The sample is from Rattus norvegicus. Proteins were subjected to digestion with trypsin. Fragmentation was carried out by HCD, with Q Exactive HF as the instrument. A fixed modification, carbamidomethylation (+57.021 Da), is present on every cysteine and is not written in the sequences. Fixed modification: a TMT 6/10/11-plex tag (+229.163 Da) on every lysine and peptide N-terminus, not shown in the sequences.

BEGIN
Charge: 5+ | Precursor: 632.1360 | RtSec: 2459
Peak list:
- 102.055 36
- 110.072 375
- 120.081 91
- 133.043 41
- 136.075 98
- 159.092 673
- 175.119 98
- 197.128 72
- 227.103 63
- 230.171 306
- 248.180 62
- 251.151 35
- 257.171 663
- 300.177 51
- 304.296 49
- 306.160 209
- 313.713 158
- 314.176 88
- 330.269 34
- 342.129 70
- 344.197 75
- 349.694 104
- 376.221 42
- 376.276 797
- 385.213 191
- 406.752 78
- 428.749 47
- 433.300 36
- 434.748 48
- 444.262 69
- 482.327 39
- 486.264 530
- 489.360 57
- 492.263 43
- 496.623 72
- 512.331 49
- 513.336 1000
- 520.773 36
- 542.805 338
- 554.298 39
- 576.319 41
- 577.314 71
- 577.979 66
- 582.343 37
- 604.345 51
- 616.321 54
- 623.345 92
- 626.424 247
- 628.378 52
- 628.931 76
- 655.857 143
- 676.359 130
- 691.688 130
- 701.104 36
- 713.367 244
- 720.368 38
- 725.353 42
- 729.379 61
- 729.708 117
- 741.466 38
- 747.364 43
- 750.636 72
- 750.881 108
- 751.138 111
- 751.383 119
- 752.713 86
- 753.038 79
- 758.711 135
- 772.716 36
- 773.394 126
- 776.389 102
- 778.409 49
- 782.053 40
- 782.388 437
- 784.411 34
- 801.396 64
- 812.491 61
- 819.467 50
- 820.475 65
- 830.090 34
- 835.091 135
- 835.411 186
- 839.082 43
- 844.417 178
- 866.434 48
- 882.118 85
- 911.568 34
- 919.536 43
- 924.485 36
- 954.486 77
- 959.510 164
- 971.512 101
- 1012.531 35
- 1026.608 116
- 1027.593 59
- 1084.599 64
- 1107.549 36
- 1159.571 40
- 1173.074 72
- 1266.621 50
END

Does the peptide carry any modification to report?
Nope.

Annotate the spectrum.
immonium E 102.055 | immonium H 110.072 | immonium C(cam) 133.043 | immonium W 159.092 | int. PE 227.103 | intact tag 230.171 | int. LH 251.151 | y2++ 257.171 | y3++ 313.713 | int. PED 342.129 | y1 376.276 | y4++ 406.752 | b5++ 428.749 | b2-NH3 482.327 | b6++ 486.264 | y8+++ 496.623 | y2 513.336 | b7++ 542.805 | y10+++ 577.979 | y11+++ 616.321 | y3 626.424 | b9++ 655.857 | b13+++ 676.359 | y13+++ 691.688 | b10++ 713.367 | y14+++ 729.379 | b14+++ 729.708 | b15+++ 758.711 | b16+++ 782.388 | y4 812.491 | b12++ 835.411 | b17+++ 844.417 | b18+++ 882.118 | b6-NH3 954.486 | b6 971.512 | b7 1084.599 | b16++ 1173.074

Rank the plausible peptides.
RIPMEDIPEDEDKCSAWLHK (confidence 0.99)